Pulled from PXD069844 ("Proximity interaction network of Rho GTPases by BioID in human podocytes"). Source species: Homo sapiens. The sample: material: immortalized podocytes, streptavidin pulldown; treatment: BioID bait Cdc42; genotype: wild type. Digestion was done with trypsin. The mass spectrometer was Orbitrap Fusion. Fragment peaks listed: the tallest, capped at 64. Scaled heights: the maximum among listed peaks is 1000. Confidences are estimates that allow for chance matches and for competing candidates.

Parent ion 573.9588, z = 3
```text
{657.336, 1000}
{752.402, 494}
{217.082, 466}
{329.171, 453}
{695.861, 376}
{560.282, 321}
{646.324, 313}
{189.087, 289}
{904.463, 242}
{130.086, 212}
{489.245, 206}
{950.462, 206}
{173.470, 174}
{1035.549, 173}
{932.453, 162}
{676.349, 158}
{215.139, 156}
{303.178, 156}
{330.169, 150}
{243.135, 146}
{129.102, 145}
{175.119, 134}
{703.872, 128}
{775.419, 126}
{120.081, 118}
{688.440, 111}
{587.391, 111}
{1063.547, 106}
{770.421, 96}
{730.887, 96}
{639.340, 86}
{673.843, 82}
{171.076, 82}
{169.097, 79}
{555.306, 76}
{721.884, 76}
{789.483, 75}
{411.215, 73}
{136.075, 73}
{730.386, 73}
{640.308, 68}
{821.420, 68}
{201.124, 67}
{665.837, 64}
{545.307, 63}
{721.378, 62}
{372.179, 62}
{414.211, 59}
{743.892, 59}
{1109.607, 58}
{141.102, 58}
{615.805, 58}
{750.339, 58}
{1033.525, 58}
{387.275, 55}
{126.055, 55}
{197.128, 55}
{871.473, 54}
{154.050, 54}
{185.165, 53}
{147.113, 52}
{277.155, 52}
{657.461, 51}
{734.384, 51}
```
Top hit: no confident match
Observed mass: 1718.855 Da